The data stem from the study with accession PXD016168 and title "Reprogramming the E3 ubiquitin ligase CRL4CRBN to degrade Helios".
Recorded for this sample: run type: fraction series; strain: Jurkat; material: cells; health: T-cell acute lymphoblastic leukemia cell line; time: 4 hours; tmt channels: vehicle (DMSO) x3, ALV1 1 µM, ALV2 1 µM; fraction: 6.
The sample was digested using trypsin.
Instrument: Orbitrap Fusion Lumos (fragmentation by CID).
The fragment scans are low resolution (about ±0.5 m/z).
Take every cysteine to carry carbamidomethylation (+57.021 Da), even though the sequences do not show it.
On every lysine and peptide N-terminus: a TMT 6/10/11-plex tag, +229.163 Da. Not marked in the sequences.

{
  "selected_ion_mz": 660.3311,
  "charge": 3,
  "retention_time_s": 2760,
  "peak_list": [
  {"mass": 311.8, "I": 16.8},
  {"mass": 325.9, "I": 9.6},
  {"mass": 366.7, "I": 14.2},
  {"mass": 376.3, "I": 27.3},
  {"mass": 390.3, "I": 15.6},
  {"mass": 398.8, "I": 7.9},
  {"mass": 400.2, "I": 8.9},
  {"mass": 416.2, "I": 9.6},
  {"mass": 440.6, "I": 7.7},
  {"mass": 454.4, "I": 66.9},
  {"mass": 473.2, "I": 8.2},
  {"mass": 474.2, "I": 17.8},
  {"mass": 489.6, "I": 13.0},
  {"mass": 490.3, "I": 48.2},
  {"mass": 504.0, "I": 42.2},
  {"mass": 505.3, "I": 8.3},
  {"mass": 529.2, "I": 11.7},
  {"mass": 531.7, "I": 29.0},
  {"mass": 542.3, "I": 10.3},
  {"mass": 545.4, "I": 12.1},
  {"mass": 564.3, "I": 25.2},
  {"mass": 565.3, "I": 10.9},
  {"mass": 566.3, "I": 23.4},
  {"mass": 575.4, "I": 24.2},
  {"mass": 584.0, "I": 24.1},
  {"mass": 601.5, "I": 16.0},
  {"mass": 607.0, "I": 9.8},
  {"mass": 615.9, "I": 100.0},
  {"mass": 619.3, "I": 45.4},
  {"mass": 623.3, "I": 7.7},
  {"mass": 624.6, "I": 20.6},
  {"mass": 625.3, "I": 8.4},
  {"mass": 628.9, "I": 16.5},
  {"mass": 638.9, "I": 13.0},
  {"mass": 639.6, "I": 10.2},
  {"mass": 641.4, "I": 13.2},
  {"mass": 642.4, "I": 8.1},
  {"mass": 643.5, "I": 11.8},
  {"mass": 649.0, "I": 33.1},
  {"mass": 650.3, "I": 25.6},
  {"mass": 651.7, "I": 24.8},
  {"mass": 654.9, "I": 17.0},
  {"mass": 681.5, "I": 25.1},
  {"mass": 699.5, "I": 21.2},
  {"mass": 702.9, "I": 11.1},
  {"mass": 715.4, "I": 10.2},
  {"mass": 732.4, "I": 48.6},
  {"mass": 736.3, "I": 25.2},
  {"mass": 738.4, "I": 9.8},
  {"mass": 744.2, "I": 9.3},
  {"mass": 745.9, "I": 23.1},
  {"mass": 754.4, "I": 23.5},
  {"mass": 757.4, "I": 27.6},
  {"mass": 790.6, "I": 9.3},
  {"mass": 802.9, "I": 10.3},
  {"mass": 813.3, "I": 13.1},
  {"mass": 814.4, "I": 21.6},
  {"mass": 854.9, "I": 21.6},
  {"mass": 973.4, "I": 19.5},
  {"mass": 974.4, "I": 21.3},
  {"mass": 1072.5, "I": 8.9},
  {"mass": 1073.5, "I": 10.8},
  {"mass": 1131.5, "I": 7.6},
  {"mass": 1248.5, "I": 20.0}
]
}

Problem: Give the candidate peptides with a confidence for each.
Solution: WPHEQVCNGLEQPR
How sure: 0.99

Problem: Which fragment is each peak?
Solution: {"325.9": "b3 2+", "390.3": "b4 2+", "400.2": "y3", "416.2": "b1", "454.4": "b5 2+", "504.0": "b6 2+", "529.2": "y4", "584.0": "b7 2+", "625.3": "y5-NH3", "650.3": "b3", "681.5": "y6-H2O", "699.5": "y6", "790.6": "b11 2+", "813.3": "y7", "973.4": "y8", "1072.5": "y9"}

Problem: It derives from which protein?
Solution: Amyloid-beta A4 precursor protein-binding family A member 2 (APBA2, Q99767), residues 313 to 326.